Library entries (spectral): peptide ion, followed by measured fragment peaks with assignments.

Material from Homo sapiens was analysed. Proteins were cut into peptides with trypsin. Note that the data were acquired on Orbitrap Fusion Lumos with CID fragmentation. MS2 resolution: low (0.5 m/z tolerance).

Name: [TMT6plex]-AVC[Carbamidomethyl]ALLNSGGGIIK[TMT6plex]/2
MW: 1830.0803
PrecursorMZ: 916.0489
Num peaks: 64
301.28 230 b1
372.36 100 a2
376.27 589 y1
400.30 285 b2
489.40 440 y2
532.31 102 a3
560.27 342 b3
602.44 125 y3
603.43 153 a4
631.42 572 b4
659.57 163 y4
716.54 312 y5
743.62 99
744.50 933 b5
765.78 124
773.59 548 y6
825.06 128
833.99 95
848.67 106
857.61 847 b6
860.65 624 y7
864.22 160
870.75 97
877.47 105
882.61 268
883.98 184
893.31 214
894.62 99
895.55 461
898.24 304
904.40 151
907.46 581 prec-H2O²⁺
953.52 114 b7-H2O
957.62 94 y8-NH3
966.62 108
971.61 569 b7
974.68 999 y8
975.65 123 y8 isotope
1014.34 96
1058.64 304 b8
1070.82 109
1087.74 911 y9
1113.62 152
1115.78 144 b9
1135.75 102
1172.76 138 b10
1185.97 128
1200.82 476 y10
1229.74 222 b11
1271.92 346 y11
1272.69 106
1342.81 426 b12
1343.69 95 b12 isotope
1431.88 779 y12
1432.97 95 y12 isotope
1455.89 776 b13
1456.88 114 b13 isotope
1530.95 343 y13
1601.99 136
1673.02 302
1674.04 310
1675.07 138
1676.02 245
1677.01 203
Conf.: confident

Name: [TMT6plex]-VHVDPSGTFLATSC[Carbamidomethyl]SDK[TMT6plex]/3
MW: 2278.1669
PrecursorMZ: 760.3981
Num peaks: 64
376.34 116 y1
490.51 62
491.38 130 y2
492.35 33 y2 isotope
503.00 165 b8-H2O²⁺
512.03 74 b8²⁺
547.07 35
562.52 34
571.15 37
571.80 49
576.67 277 b9-H2O²⁺
578.40 277 y3
579.43 70 y3 isotope
585.63 369 b9²⁺
628.22 72
629.43 66
642.20 841 b10²⁺
643.00 39
668.81 57
677.79 999 b11²⁺
680.45 134 b4
681.45 52 b4 isotope
714.29 37
718.78 139
719.51 348
724.44 66
728.30 530 b12²⁺
728.99 207
734.39 90
737.23 35
738.50 331 y4
739.44 163 y4 isotope
740.30 51
742.86 57
748.78 204
749.49 32 a5
771.76 71
791.75 53
797.26 35
800.85 93 y13²⁺
825.47 339 y5
826.49 170 y5 isotope
828.77 32
837.98 37
842.43 38
843.03 219
849.77 46
851.90 169 b14²⁺
886.41 33
895.42 197 b15²⁺
926.53 306 y6
927.52 191 y6 isotope
944.03 48
952.97 187
979.52 80 y7-H2O
980.51 46
997.58 178 y7
998.60 157
1110.62 42 y8
1111.63 45
1170.67 38
1282.81 34 b10
1283.78 46
1354.89 36
Conf.: confident

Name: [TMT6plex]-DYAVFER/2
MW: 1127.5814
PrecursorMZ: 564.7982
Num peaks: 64
175.17 122 y1
230.17 40
249.09 26
269.14 31
273.21 40
277.17 41
287.10 37 y2-NH3
345.24 193 b1
376.29 163
377.33 60
416.23 47
434.27 104 y3-NH3
448.13 23
451.28 38 y3
473.40 46
480.47 44
489.42 271
490.38 163
491.49 33
501.28 24
508.27 57 b2
522.16 51
529.37 33
530.76 32
531.48 64
533.17 999
533.99 67
537.19 30
538.31 68
543.61 158
544.54 40
547.08 49
548.29 44
549.25 285
550.38 50
551.29 24
553.21 65
554.00 33
555.10 149
555.83 224 prec-H2O²⁺
578.70 314
579.38 277 b3
584.95 75
587.63 160
588.33 65
593.52 30
602.52 41
610.54 37
621.36 67 y5
644.29 152
644.99 40
650.36 84
678.40 539 b4
695.91 29
784.49 322 y6
825.47 320 b5
899.52 78
926.51 46 a6
954.55 493 b6
970.56 158
971.55 167
972.55 121
973.51 118
974.51 112
Conf.: confident